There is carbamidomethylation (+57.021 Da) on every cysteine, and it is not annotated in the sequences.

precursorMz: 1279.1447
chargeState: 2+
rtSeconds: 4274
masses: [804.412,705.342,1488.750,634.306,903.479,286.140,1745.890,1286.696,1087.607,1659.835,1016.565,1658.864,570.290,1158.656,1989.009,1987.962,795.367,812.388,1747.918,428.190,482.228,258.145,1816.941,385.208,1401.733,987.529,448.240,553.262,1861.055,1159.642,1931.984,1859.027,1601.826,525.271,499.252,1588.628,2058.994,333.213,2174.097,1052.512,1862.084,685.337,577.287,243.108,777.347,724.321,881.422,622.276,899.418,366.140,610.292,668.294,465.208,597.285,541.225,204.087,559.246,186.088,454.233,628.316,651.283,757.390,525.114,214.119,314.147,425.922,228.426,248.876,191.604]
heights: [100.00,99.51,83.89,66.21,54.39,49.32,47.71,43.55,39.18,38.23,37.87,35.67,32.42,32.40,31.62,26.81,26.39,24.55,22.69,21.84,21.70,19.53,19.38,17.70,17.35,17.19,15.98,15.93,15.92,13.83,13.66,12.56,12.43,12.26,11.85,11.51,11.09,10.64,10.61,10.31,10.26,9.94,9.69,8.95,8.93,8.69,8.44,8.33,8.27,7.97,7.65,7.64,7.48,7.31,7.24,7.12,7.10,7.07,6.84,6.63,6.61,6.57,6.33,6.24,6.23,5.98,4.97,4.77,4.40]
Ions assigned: {"333.21": "y3 +SVK", "448.24": "y4 +D", "577.29": "y5 +E", "634.31": "y6 +G", "705.34": "y7 +A", "804.41": "y8 +V", "903.48": "y9 +V", "1016.57": "y10 +L", "1087.61": "y11 +A", "1286.70": "y14 +GAA", "1401.73": "y15 +D", "1488.75": "y16 +S", "1601.83": "y17 +I", "1658.86": "y18 +G", "1745.89": "y19 +S", "1816.94": "y20 +A", "286.14": "b3 +DGL", "385.21": "b4 +V", "499.25": "b5 +N", "570.29": "b6 +A", "812.39": "b9 +GNA", "899.42": "b10 +S", "482.23": "b5-NH3", "553.26": "b6-NH3", "610.29": "b7-NH3", "724.32": "b8-NH3", "795.37": "b9-NH3", "881.42": "b10-H2O", "1052.51": "b12-NH3", "258.15": "a3", "186.09": "internal NA", "214.12": "internal VN", "243.11": "internal NAG", "314.15": "internal AGNA"}
Putative peptide: DGLVNAGNASGISDGAAALVVAGEDSVK
Confidence in the match: 99%
Mods: none
Calculated monoisotopic mass: 2556.2667 Da
Backbone bonds with an ion: 20 of 27
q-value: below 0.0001

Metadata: Protein cleavage by trypsin. The experiment used HCD for fragmentation.